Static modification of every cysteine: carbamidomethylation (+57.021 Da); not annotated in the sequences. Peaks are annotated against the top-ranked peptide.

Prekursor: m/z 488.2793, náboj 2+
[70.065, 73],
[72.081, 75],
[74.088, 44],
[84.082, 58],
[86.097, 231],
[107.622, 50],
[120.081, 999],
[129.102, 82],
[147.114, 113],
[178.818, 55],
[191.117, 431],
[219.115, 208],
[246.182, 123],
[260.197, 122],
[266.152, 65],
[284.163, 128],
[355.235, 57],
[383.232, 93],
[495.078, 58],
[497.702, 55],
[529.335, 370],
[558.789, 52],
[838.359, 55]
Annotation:
147.114	y1 +K
246.182	y2 +V
529.335	y5 +PSV
219.115	b2 +FA
129.102	y1-H2O
191.117	a2
266.152	int(PSV-H2O)
284.163	int(PSV)
383.232	int(PSVV)
70.065	imm(P)
72.081	imm(V)
84.082	imm(K-NH3)
86.097	imm(L/I)
120.081	imm(F)
Peptide: FALDPSVVK
Posterior probability: 99%
Formula: C46H74N10O13
Explained intensity: 85%
Cleavages seen: 4 of 8
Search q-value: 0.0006
From protein: Penicillin-binding protein 1B (pbp1B, A0A0H2ZPW7)
Precursor neutral mass: 974.544 Da
Residues the ladder does not order: F1-A2, L3-D4, P5-V7

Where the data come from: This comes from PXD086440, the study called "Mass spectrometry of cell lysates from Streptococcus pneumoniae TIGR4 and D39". Species listed for the study: Streptococcus pneumoniae TIGR4 and Streptococcus pneumoniae D39. Sample details: strain: TIGR4; genotype: wild type; material: cell lysate; extract: size-exclusion fractions 4-5, >10 kDa, SDS-PAGE band. Peptides were produced with trypsin as the protease. MS/MS acquired on Q Exactive HF.